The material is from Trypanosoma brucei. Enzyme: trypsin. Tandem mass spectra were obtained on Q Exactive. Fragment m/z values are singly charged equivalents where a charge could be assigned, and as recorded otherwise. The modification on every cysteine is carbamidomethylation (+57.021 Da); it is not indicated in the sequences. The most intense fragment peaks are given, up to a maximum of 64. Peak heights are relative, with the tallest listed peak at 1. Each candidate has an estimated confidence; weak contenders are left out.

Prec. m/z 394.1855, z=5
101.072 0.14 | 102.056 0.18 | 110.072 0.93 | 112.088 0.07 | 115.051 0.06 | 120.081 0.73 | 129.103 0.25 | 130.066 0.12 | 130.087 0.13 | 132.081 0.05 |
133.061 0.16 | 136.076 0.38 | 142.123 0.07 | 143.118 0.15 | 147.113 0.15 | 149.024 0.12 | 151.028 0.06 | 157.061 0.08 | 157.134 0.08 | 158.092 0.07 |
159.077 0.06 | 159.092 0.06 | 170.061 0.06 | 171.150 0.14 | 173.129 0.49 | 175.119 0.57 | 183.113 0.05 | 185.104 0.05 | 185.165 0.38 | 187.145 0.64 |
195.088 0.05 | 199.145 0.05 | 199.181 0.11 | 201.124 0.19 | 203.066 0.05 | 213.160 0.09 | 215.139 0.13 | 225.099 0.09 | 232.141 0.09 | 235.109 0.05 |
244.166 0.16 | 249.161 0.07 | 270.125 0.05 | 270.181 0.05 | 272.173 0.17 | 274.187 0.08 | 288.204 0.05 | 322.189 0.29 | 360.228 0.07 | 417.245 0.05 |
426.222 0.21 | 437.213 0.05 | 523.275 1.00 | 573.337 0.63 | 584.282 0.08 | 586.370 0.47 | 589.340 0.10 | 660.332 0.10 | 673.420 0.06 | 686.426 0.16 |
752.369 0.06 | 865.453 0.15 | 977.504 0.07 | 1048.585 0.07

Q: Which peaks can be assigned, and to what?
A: 175.119 (y1), 232.141 (y2), 185.104 (y3++), 426.222 (y4), 523.275 (y5), 660.332 (y6), 977.504 (y9), 215.139 (b2), 158.092 (y1-NH3), 187.145 (a2), 102.056 (imm. E), 110.072 (imm. H), 112.088 (imm. R-NH3), 120.081 (imm. F)

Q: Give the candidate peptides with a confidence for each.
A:
1) TIDCEFSHFAVHPGHGR, probability 99%

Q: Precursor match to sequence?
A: The calculated m/z is 394.1854, so the error is +0.4 ppm.